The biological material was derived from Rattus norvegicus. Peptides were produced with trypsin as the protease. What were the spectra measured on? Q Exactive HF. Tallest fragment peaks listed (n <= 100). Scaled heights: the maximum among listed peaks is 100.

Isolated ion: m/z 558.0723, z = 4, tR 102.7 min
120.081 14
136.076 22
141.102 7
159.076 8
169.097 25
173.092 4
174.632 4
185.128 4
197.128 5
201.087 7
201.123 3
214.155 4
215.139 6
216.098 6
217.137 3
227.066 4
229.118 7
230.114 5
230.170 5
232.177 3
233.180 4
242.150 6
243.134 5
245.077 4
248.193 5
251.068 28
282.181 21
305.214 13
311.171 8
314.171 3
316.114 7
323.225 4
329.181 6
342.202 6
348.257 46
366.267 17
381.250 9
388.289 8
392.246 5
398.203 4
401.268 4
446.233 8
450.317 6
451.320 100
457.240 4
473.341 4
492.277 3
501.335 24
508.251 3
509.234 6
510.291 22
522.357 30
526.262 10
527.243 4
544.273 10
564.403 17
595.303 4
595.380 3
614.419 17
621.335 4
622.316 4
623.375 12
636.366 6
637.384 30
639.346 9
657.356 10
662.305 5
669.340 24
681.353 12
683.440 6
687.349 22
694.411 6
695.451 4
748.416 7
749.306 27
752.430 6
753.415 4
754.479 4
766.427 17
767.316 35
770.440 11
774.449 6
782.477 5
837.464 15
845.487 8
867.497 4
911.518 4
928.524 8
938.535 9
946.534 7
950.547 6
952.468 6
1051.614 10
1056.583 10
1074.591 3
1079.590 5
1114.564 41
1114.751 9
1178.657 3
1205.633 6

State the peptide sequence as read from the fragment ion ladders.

For the precursor at m/z 558.0723 in charge state 4+, the neutral mass is 2228.260 Da.

y series from the C-terminal end, starting value H2O + H+ (19.018):
y1 451.320: +432.302 = K(+304.21)
y2 522.357: +71.037 = A
y3 637.384: +115.027 = D
y4 766.427: +129.043 = E
y5 837.464: +71.037 = A
y6 950.547: +113.083 = L/I
y7 1079.590: +129.043 = E
y8 1178.657: +99.067 = V
Going from the last y ion to the whole peptide (MH+): 1050.61 = a gap of unknown composition

b series read N-terminus first; origin at a proton (1.007):
b2 242.150: +241.143 = a mass that would fit L/I + Q
b3 329.181: +87.031 = S
b4 457.240: +128.059 = Q
b5 544.273: +87.033 = S
b6 657.356: +113.083 = L/I
b7 770.440: +113.084 = L/I
b8 867.497: +97.057 = P
b9 938.535: +71.038 = A
b10 1051.614: +113.079 = L/I

Partial sequence: {241.143}SQSLLPALVELAEDAK(tmtpro). Read L as L or I.

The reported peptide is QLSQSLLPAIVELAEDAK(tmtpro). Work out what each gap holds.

The gap of 241.143 is QL, calculated 241.143.
Total: 2228.259 Da calculated, 2228.260 Da from the precursor.

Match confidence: 99%
Ion assignments:
214.155 → a2
242.150 → b2
282.181 → int(LPA)
305.214 → whole tag
311.171 → b3-H2O
314.171 → int(ELA)
316.114 → int(AED)
329.181 → b3
342.202 → int(IVE)
381.250 → int(PAIV)
451.320 → y1
457.240 → b4
510.291 → int(PAIVE)
522.357 → y2
526.262 → b5-H2O
527.243 → b5-NH3
544.273 → b5
623.375 → int(PAIVEL)
637.384 → y3
639.346 → b6-H2O
657.356 → b6
748.416 → y4-H2O
752.430 → b7-H2O
753.415 → b7-NH3
766.427 → y4
770.440 → b7
837.464 → y5
867.497 → b8
938.535 → b9
950.547 → y6
1051.614 → b10
1079.590 → y7
1178.657 → y8